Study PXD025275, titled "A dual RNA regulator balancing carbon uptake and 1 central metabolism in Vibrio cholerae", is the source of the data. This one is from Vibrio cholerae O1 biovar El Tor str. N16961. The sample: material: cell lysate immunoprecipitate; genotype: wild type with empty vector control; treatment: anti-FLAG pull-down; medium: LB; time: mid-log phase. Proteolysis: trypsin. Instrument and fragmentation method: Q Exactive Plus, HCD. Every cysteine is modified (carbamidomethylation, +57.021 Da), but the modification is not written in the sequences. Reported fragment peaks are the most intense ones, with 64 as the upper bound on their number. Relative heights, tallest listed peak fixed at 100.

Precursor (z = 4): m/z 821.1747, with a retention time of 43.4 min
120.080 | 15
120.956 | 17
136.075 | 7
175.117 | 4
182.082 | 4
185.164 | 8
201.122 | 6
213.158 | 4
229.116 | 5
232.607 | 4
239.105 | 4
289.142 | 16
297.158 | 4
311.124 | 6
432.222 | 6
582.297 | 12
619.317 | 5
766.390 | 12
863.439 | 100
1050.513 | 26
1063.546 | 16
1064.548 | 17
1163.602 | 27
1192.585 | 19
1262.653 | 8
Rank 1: VIAGSEGHDIAIVEVGGTVGDIESLPFMEAIR - 0.90
Modifications: none
Molecular formula: C144H233N37O48S
Theoretical neutral mass: 3280.6649 Da
Precursor error: +1.4 ppm
Explained intensity: 82%
Bonds covered: 10 of 31
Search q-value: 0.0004
From protein: CTP synthase (pyrG, Q9KPC4)
Residues: 127-158
Stretches of unproven order: V1-I2, A3-A11, E14-I22, S24-L25, M28-I31
Assignments: [(175.117, "y1"), (619.317, "y5"), (766.390, "y6"), (863.439, "y7"), (432.222, "y7^2+"), (1063.546, "y9"), (1192.585, "y10"), (213.158, "b2"), (1050.513, "b11"), (1163.602, "b12"), (582.297, "b12^2+"), (1262.653, "b13"), (185.164, "a2"), (201.122, "internal TV"), (229.116, "internal DI"), (120.080, "imm F"), (1064.548, "y9 isotope")]